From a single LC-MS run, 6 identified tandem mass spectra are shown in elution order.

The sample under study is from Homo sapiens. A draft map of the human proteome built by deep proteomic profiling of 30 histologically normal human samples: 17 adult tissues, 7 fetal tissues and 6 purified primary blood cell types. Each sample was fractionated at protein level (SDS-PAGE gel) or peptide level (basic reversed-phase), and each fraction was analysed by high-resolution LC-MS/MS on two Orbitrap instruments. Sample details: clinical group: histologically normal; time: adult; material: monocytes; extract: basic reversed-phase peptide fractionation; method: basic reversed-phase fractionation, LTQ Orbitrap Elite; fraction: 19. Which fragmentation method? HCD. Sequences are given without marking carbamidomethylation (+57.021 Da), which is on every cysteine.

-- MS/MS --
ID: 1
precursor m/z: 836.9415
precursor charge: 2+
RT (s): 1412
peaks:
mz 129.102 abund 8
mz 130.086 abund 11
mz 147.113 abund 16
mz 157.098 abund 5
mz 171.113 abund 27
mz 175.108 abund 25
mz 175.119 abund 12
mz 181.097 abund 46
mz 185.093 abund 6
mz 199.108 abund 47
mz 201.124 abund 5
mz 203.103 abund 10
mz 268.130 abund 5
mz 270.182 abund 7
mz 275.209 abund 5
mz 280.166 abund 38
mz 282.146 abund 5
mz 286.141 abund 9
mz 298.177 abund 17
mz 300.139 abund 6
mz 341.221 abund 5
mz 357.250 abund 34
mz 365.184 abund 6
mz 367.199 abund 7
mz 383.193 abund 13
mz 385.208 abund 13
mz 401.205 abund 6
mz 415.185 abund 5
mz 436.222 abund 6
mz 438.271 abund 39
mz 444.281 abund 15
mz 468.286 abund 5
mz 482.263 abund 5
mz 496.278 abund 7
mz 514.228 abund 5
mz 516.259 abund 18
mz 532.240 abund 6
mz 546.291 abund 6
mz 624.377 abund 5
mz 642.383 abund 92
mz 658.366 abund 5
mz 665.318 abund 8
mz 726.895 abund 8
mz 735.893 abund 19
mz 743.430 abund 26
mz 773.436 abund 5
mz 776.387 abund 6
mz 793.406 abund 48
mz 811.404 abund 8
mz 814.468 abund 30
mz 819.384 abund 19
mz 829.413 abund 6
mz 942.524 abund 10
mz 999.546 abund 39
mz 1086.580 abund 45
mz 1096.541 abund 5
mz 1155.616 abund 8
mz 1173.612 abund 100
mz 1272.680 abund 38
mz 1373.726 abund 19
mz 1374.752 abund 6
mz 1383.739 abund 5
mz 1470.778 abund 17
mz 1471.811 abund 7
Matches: {"TTPTVSSGQATPTSPIK": "confident"}
Mods: none
Chemical formula: C71H121N19O27
Calculated monoisotopic mass: 1671.8679 Da
Share of listed intensity explained: 75%
Cleavages seen: 13 of 16
Protein's organism: Homo sapiens
Peak annotations:
  1173.61 y12
  642.38 y6
  199.11 int TP
  181.10 int TP-18
  1086.58 y11
  999.55 y10
  280.17 int PTV-18
  1272.68 y13
  357.25 y3
  814.47 y8
  171.11 int TP-28
  743.43 y7
  175.11 a2
  1373.73 y14
  735.89 y15(2+)
  298.18 int PTV
  1470.78 y15
  147.11 y1
  444.28 y4
  385.21 int PTVS
  383.19 b4-18
  130.09 y1-17
  203.10 b2
  942.52 y9
  286.14 int PTS
  129.10 y1-18
  726.90 y15-18(2+)
  496.28 int PTSPI
  401.21 b4
  185.09 b2-18
  268.13 int PTS-18
  482.26 b5-18
  201.12 int TV
  282.15 b3-18
  624.38 y6-18

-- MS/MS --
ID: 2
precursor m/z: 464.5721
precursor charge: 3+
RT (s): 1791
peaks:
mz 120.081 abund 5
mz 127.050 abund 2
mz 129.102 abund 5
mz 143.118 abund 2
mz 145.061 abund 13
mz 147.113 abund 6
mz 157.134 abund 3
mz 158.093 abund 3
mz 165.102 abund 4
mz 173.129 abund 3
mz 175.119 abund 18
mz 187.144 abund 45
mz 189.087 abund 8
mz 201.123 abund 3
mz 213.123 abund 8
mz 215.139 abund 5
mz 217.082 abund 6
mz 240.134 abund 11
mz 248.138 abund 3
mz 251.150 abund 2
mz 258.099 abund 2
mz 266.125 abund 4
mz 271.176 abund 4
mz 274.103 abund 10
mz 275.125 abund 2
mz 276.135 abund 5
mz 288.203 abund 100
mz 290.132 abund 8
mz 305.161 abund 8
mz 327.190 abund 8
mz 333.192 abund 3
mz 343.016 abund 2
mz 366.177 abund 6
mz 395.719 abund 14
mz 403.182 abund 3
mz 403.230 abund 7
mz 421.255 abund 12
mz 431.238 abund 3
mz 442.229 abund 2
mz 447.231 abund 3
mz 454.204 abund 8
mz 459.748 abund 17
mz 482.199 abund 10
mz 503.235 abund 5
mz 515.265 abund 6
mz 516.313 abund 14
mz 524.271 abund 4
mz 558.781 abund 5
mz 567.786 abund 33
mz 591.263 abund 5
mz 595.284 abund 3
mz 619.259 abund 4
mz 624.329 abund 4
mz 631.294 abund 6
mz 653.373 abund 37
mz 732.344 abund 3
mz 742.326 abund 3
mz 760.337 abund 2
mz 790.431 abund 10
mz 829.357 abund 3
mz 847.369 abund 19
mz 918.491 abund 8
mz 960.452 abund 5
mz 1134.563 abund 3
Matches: {"[+43.0058]-TISEGAHHLDLR": "confident"}
Mods: carbamylation on the N-terminus
Chemical formula: C58H94N20O20
Calculated monoisotopic mass: 1390.6953 Da
Share of listed intensity explained: 64%
Cleavages seen: 11 of 11
Protein's organism: Homo sapiens
Peak annotations:
  288.20 y2
  653.37 y5
  567.79 y10(2+)
  175.12 y1
  459.75 y8(2+)
  516.31 y4
  395.72 y6(2+)
  145.06 b1
  240.13 b2-18
  790.43 y6
  274.10 int SEG
  327.19 y5(2+)
  189.09 int SE-28
  918.49 y8
  403.23 y3
  366.18 int HLD
  217.08 int SE
  515.27 y9-18(2+)
  503.24 int HHLD
  558.78 y10-18(2+)
  266.13 int GAH
  524.27 y9(2+)
  624.33 y11(2+)
  271.18 y2-17
  431.24 y7(2+)
  158.09 y1-17
  173.13 int IS-28
  1134.56 y10
  403.18 int GAHH
  201.12 int IS
  251.15 int HL
  275.13 int HH

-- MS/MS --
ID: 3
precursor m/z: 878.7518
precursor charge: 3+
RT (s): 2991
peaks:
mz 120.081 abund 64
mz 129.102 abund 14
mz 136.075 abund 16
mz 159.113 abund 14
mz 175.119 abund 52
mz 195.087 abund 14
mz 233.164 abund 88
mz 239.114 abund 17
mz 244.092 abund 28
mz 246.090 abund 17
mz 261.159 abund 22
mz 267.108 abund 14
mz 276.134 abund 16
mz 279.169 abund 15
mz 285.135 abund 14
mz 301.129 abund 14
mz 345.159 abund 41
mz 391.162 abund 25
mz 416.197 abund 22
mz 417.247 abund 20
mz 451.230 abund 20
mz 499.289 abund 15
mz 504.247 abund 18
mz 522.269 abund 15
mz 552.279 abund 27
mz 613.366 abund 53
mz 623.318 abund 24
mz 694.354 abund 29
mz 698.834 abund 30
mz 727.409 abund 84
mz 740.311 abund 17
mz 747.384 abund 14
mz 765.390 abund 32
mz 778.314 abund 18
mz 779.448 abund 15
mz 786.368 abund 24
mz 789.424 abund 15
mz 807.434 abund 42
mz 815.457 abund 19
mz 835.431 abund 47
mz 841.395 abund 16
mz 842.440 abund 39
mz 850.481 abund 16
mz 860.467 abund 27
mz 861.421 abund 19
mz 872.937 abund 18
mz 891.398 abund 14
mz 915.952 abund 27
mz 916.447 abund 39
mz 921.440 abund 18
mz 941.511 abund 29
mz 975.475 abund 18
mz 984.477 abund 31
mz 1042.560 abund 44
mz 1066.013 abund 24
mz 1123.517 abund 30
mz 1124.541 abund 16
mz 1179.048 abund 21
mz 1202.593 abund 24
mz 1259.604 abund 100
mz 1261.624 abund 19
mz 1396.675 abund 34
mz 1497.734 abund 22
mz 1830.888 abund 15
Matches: {"LFQDYHSFVTHGCTVDNPVLER": "confident"}
Mods: only the fixed ones
Chemical formula: C117H172N32O36S
Calculated monoisotopic mass: 2633.2333 Da
Share of listed intensity explained: 64%
Cleavages seen: 17 of 21
Protein's organism: Homo sapiens
Peak annotations:
  1259.60 y11
  233.16 a2
  727.41 y6
  120.08 immonium F
  613.37 y5
  175.12 y1
  1042.56 y9
  842.44 y7
  916.45 y16(2+)+i
  1396.68 y12
  984.48 y17(2+)
  698.83 y12(2+)
  1123.52 y19(2+)
  941.51 y8
  244.09 int QD
  915.95 y16(2+)
  391.16 int FQD
  786.37 b6-18
  1066.01 y18(2+)
  1202.59 y10
  1497.73 y13
  261.16 b2
  1179.05 y20-17(2+)
  417.25 y3
  504.25 b4
  975.48 y17-18(2+)
  239.11 int TH
  276.13 int FQ
  136.08 immonium Y
  1830.89 y16
  499.29 y4-17
  301.13 int YH
  195.09 int HG
  891.40 b7

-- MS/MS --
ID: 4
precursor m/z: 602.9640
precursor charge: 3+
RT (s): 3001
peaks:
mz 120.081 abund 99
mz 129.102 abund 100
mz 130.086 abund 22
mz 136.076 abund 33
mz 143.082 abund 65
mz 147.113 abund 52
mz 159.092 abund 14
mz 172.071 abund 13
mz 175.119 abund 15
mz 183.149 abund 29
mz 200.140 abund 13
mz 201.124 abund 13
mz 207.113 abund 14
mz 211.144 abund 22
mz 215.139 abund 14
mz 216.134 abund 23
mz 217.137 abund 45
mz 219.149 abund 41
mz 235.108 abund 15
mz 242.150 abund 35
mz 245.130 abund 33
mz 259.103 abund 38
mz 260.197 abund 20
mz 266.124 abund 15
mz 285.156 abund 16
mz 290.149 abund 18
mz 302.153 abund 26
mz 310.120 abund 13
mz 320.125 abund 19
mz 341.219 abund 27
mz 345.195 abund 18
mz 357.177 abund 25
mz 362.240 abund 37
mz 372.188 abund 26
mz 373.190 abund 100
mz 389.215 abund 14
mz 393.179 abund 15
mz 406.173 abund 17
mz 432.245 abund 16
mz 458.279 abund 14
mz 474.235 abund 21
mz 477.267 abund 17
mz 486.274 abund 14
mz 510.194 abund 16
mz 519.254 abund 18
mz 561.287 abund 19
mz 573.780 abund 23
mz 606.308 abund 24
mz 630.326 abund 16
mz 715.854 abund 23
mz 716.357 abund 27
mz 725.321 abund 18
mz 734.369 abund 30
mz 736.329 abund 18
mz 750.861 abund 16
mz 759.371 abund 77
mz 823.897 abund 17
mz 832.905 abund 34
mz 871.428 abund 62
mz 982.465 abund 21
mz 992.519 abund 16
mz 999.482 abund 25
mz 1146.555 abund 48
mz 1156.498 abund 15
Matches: {"[+43.0058]-VFSGNLFQHQEDSKK": "confident"}
Mods: carbamylation on the N-terminus
Chemical formula: C79H119N23O26
Calculated monoisotopic mass: 1805.8697 Da
Share of listed intensity explained: 59%
Cleavages seen: 12 of 14
Protein's organism: Homo sapiens
Peak annotations:
  129.10 y1-18
  120.08 immonium F
  759.37 y13(2+)
  143.08 b1
  871.43 y7
  147.11 y1
  1146.56 y9
  259.10 int SGN
  362.24 y3
  832.91 y14(2+)
  734.37 y6
  716.36 y6-18
  372.19 int SGNL
  999.48 y8
  606.31 y5
  573.78 y9(2+)
  216.13 int SK
  715.85 y12(2+)
  130.09 y1-17
  982.47 y8-17
  290.15 b2
  477.27 y4
  823.90 y14-18(2+)
  406.17 int FSGN
  510.19 int HQED
  750.86 y13-17(2+)
  630.33 y10(2+)
  285.16 int GNL
  266.12 int QH
  235.11 int FS
  207.11 int FS-28
  389.22 int LFQ
  172.07 int GN

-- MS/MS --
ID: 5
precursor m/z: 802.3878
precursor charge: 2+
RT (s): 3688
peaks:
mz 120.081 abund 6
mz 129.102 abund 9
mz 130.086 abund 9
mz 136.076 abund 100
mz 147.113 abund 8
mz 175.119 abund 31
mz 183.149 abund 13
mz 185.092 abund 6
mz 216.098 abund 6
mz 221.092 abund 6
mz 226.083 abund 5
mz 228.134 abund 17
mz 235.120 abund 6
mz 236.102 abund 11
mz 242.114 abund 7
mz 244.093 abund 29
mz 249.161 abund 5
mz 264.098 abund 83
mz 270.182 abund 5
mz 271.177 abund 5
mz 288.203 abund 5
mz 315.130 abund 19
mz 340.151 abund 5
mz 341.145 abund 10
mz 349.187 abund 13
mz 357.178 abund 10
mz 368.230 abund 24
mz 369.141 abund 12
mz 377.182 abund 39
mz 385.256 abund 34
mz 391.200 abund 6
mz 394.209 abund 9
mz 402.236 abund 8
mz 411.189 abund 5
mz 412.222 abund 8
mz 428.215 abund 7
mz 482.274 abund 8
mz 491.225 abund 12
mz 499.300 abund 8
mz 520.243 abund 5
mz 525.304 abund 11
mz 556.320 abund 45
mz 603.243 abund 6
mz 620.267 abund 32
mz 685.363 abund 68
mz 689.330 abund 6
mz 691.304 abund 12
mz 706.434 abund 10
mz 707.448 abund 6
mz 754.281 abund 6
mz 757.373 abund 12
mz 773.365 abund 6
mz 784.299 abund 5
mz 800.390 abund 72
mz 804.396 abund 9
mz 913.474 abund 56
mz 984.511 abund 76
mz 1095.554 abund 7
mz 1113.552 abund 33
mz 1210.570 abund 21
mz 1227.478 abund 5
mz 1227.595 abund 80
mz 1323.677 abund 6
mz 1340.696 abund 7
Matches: {"[+43.0058]-GYINEAIDEGNPLR": "confident"}
Mods: carbamylation on the N-terminus
Chemical formula: C68H106N20O25
Calculated monoisotopic mass: 1602.7638 Da
Share of listed intensity explained: 82%
Cleavages seen: 12 of 13
Protein's organism: Homo sapiens
Peak annotations:
  136.08 immonium Y
  264.10 b2
  1227.60 y11
  984.51 y9
  800.39 y7
  685.36 y6
  913.47 y8
  556.32 y5
  377.18 b3
  385.26 y3
  1113.55 y10
  620.27 b5
  175.12 y1
  244.09 int NE
  368.23 y3-17
  1210.57 y11-17
  315.13 int NEA
  228.13 int IN
  349.19 a3
  691.30 b6
  491.23 b4
  236.10 a2
  357.18 int INE
  804.40 b7
  499.30 y4
  482.27 y4-17
  428.22 int INEA
  603.24 b5-17
  216.10 int NE-28
  391.20 int YIN
  288.20 y2
  226.08 int NE-18
  520.24 int YINE
  271.18 y2-17

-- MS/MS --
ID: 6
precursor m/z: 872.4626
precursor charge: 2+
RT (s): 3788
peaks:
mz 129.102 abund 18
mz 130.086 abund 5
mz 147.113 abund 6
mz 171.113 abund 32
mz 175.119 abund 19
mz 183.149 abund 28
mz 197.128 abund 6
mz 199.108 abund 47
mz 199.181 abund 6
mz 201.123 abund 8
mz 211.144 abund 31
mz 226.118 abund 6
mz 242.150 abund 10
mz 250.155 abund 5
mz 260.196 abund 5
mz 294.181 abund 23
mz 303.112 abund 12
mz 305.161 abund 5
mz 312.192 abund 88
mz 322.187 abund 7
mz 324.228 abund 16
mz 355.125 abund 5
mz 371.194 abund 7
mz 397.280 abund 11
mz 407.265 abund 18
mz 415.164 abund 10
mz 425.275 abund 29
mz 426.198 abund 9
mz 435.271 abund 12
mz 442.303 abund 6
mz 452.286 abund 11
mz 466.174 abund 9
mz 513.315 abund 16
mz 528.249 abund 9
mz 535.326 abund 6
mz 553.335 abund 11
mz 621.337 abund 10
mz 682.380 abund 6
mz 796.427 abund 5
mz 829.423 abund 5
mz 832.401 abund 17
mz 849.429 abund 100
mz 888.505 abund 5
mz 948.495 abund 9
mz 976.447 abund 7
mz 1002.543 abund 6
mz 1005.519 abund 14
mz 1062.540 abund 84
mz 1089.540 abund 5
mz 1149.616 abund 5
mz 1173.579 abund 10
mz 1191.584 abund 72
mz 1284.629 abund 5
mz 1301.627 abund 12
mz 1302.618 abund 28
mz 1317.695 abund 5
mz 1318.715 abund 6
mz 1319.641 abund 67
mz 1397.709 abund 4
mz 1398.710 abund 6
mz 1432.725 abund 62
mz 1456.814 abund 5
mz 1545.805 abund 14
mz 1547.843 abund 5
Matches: {"TPILQEGGVPMGELFR": "confident"}
Mods: none
Chemical formula: C78H126N20O23S
Calculated monoisotopic mass: 1742.9025 Da
Share of listed intensity explained: 84%
Cleavages seen: 12 of 15
Protein's organism: Homo sapiens
Peak annotations:
  849.43 y7
  312.19 b3
  1062.54 y10
  1191.58 y11
  1319.64 y12
  1432.73 y13
  199.11 b2
  171.11 a2
  211.14 int PI
  425.28 b4
  183.15 int PI-28
  1302.62 y12-17
  294.18 b3-18
  175.12 y1
  407.27 b4-18
  832.40 y7-17
  324.23 int PIL
  1545.81 y14
  1005.52 y9
  1301.63 y12-18
  435.27 y3
  553.34 b5
  452.29 int PILQ
  397.28 a4
  242.15 int LQ
  415.16 int PMGE
  1173.58 y11-18
  621.34 y5
  948.50 y8
  528.25 int PMGEL
  322.19 y2
  371.19 int LQE
  197.13 int VP
  682.38 b6
  535.33 b5-18
  796.43 b8
  305.16 y2-17